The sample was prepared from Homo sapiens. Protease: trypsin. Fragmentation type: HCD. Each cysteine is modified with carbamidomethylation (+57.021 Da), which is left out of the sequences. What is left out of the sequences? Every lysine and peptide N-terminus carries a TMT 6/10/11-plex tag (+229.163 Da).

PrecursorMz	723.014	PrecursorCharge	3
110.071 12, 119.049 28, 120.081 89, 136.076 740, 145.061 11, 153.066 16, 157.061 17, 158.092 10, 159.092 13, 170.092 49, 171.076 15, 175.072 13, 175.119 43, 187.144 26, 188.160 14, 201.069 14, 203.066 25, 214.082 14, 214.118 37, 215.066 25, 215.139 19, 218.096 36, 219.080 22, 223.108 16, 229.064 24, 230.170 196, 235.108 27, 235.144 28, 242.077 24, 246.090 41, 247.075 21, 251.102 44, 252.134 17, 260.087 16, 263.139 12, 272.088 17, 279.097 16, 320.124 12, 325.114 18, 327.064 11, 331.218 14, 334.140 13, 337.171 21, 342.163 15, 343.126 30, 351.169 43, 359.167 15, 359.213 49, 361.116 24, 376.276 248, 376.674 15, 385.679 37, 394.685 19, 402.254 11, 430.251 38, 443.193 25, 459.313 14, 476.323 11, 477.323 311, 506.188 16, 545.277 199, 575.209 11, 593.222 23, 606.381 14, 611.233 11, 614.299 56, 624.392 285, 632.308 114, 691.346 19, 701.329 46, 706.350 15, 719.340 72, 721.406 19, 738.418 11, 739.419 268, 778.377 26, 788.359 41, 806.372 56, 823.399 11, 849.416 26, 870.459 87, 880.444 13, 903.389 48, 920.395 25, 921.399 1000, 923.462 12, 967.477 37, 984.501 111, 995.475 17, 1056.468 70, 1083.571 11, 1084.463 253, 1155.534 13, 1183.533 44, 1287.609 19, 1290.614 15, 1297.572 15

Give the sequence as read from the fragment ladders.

The precursor at m/z 723.014, charge 3+, has a neutral mass of 2166.020 Da.

Take water plus a proton (19.018) as the start and read the y series from the C-terminus:
y1 376.276: +357.258 = K(+229.16)
y2 477.323: +101.047 = T
y3 624.392: +147.069 = F
y4 739.419: +115.027 = D
y5 870.459: +131.040 = M
y6 984.501: +114.042 = N
y7 1083.571: +99.070 = V
Delta (MH+ - last y): 1083.46 = residues not identified by this step

We read the b series from the N-terminus, starting from a proton (1.007):
b1 359.213: +358.206 = E with the terminal +229.16
b2 430.251: +71.038 = A
b3 545.277: +115.026 = D
b4 632.308: +87.031 = S
b5 719.340: +87.032 = S
b6 806.372: +87.032 = S
b7 921.399: +115.027 = D
b8 1084.463: +163.064 = Y
b9 1183.533: +99.070 = V
b10 1297.572: +114.039 = N

Peptide match EADSSSDYVNMDFTK; calc. mass 2166.019 Da.

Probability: 99%
Fragment matches: 921.399 = b7, 136.076 = immonium Y, 477.323 = y2, 624.392 = y3, 739.419 = y4, 1084.463 = b8, 376.276 = y1, 545.277 = b3, 230.170 = whole tag, 632.308 = b4, 984.501 = y6, 120.081 = immonium F, 870.459 = y5, 719.340 = b5, 1056.468 = a8, 806.372 = b6, 614.299 = b4-H2O, 359.213 = b1, 903.389 = b7-H2O, 701.329 = b5-H2O, 251.102 = internal DY-CO, 1183.533 = b9, 246.090 = internal NM, 788.359 = b6-H2O, 430.251 = b2, 967.477 = y6-NH3, 214.118 = internal VN, 218.096 = internal NM-CO, 235.144 = internal YV-CO, 778.377 = a6, 203.066 = internal DS, 361.116 = internal NMD, 219.080 = internal MD-CO, 247.075 = internal MD, 721.406 = y4-H2O, 691.346 = a5, 157.061 = internal SS-H2O, 279.097 = internal DY, 1297.572 = b10, 606.381 = y3-H2O, 459.313 = y2-H2O, 331.218 = a1, 175.072 = internal SS, 1155.534 = a9, 263.139 = internal YV, 1083.571 = y7, 402.254 = a2